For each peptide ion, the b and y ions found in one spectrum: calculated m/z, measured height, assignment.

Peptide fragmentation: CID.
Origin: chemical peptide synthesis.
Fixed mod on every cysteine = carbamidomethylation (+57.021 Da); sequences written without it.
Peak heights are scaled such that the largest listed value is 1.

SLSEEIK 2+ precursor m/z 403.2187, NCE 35
[
147.113   0.01 "y1"
201.123   0.28 "b2"
260.197   0.03 "y2"
288.155   0.02 "b3"
359.703   0.01 "y6²⁺"
518.282   0.03 "y4"
546.241   0.01 "b5"
605.314   1.00 "y5"
659.325   0.02 "b6"
]

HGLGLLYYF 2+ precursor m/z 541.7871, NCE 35
[
166.086   0.17 "y1"
329.150   0.62 "y2"
377.716   0.11 "b7²⁺"
459.248   0.77 "b8²⁺"
478.277   0.10 "b5"
492.213   0.22 "y3"
591.361   0.30 "b6"
605.297   0.09 "y4"
754.425   1.00 "b7"
917.488   0.74 "b8"
]

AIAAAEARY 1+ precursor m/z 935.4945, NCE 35
[
327.203   0.04 "b4"
338.182   0.03 "y2"
398.240   0.06 "b5"
409.219   0.50 "y3"
527.282   0.11 "b6"
538.262   0.03 "y4"
598.320   0.08 "b7"
609.299   0.06 "y5"
680.336   0.07 "y6"
751.373   0.07 "y7"
754.421   1.00 "b8"
864.457   0.04 "y8"
]

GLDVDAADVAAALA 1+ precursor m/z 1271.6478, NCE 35
[
571.272   0.01 "b6"
642.309   0.03 "b7"
757.336   0.03 "b8"
856.405   0.09 "b9"
927.442   0.10 "b10"
998.479   0.15 "b11"
1069.516   0.59 "b12"
1182.600   1.00 "b13"
]

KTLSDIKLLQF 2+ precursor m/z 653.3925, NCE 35
[
230.150   0.07 "b2"
294.145   0.23 "y2"
343.234   0.08 "b3"
381.250   0.03 "y6²⁺"
407.229   0.11 "y3"
430.266   0.23 "b4"
450.282   0.03 "b8²⁺"
482.279   0.07 "y8²⁺"
506.824   0.08 "b9²⁺"
520.313   0.12 "y4"
545.293   0.45 "b5"
570.853   1.00 "b10²⁺"
589.345   0.04 "y10²⁺"
648.408   0.04 "y5"
658.377   0.28 "b6"
761.492   0.53 "y6"
786.472   0.26 "b7"
876.519   0.16 "y7"
899.556   0.24 "b8"
963.551   0.28 "y8"
1012.640   0.82 "b9"
1076.635   0.35 "y9"
1140.699   0.04 "b10"
1177.683   0.53 "y10"
]

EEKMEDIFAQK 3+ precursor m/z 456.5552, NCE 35
[
147.113   0.02 "y1"
247.142   0.33 "y4²⁺"
275.171   0.03 "y2"
303.684   0.10 "y5²⁺"
346.208   0.34 "y3"
361.198   0.04 "y6²⁺"
425.719   0.01 "y7²⁺"
438.194   0.06 "b7²⁺"
491.239   0.04 "y8²⁺"
493.277   1.00 "y4"
547.247   0.03 "b9²⁺"
555.287   0.02 "y9²⁺"
606.361   0.05 "y5"
721.388   0.05 "y6"
]

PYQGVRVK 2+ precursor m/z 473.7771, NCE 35
[
147.113   0.05 "y1"
246.181   0.04 "y2"
251.179   0.02 "y4²⁺"
261.123   0.32 "b2"
343.719   0.18 "y6²⁺"
351.190   0.05 "b6²⁺"
389.182   0.34 "b3"
400.724   0.08 "b7²⁺"
402.282   0.24 "y3"
425.251   0.25 "y7²⁺"
446.203   0.24 "b4"
501.351   0.09 "y4"
545.272   0.12 "b5"
558.372   0.70 "y5"
686.431   1.00 "y6"
701.373   0.08 "b6"
800.441   0.13 "b7"
849.494   0.17 "y7"
]

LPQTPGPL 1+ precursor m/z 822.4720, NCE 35
[
229.155   0.01 "y2"
286.176   0.06 "y3"
339.203   0.03 "b3"
383.229   1.00 "y4"
440.250   0.63 "b4"
484.277   0.28 "y5"
537.303   0.05 "b5"
594.325   0.28 "b6"
612.335   0.08 "y6"
691.377   0.08 "b7"
709.388   0.32 "y7"
]

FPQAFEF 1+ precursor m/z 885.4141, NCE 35
[
295.129   0.01 "y2"
373.187   0.08 "b3"
442.197   0.02 "y3"
444.224   0.28 "b4"
591.293   0.36 "b5"
641.293   0.08 "y5"
720.335   1.00 "b6"
738.346   0.14 "y6"
]

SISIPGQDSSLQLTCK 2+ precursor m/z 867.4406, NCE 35
[
288.155   0.01 "b3"
401.239   0.02 "b4"
408.191   0.02 "y3"
521.275   0.02 "y4"
649.334   0.03 "y5"
667.324   1.00 "y12²⁺"
723.867   0.15 "y13²⁺"
762.418   0.01 "y6"
767.383   0.05 "y14²⁺"
849.450   0.03 "y7"
936.482   0.04 "y8"
1051.509   0.04 "y9"
1213.606   0.01 "b12"
1236.589   0.03 "y11"
1326.690   0.01 "b13"
1333.642   0.58 "y12"
]

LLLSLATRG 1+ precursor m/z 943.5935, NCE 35
[
333.188   0.02 "y3"
340.259   0.06 "b3"
404.225   0.05 "y4"
427.292   0.11 "b4"
517.309   0.10 "y5"
540.376   0.06 "b5"
604.341   0.10 "y6"
611.413   0.08 "b6"
712.460   0.04 "b7"
717.425   0.10 "y7"
830.509   0.05 "y8"
868.561   1.00 "b8"
]

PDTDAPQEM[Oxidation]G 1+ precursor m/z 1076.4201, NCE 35
[
352.117   0.02 "y3"
500.199   0.02 "b5"
577.229   1.00 "y5"
648.266   0.23 "y6"
725.310   0.09 "b7"
854.353   0.24 "b8"
864.340   0.06 "y8"
1001.388   0.21 "b9"
]